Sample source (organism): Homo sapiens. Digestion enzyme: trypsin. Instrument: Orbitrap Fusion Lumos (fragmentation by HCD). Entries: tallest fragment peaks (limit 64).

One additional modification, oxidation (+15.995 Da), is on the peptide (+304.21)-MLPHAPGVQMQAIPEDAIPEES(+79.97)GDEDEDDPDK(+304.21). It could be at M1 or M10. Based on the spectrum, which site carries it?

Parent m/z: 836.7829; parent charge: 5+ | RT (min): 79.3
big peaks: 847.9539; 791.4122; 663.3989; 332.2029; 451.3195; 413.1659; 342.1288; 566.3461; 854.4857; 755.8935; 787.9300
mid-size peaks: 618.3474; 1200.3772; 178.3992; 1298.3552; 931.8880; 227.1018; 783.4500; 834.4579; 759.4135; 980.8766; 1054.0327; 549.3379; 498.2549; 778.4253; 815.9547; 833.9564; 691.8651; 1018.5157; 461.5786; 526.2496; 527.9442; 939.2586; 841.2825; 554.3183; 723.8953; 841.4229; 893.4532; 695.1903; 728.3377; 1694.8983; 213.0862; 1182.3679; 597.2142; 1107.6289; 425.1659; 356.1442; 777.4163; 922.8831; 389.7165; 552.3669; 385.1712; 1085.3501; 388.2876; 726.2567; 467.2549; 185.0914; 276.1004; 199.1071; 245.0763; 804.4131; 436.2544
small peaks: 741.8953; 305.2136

The peptide is (+304.21)-MLPHAPGVQM(+15.99)QAIPEDAIPEES(+79.97)GDEDEDDPDK(+304.21); the site is M10. Evidence: b9++ at 618.3474, b4 at 783.4500 and b5 at 854.4857. Fits M10. Does not fit M1.

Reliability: secure
Peak annotations: int DP-CO = 185.09; int PE-CO = 199.11; int DP = 213.09; int PE = 227.10; int ED = 245.08; int QM(+15.99) = 276.10; tag ion = 305.21; y3++ = 332.20; int PED = 342.13; int PEE = 356.14; y4++ = 389.72; int PEDA = 413.17; b1 = 436.25; y1 = 451.32; int PEDAI = 526.25; b2 = 549.34; b8++ = 554.32; y2 = 566.35; b9++ = 618.35; y3 = 663.40; b10++ = 691.87; int PEES(+79.97)GD = 695.19; b11++ = 755.89; y4 = 778.43; b4 = 783.45; b12++ = 791.41; b13++ = 847.95; b5 = 854.49; y5 = 893.45; y14-H3PO4++ = 931.89; y14++ = 980.88; b16++ = 1018.52; b17++ = 1054.03; b8 = 1107.63; b13 = 1694.90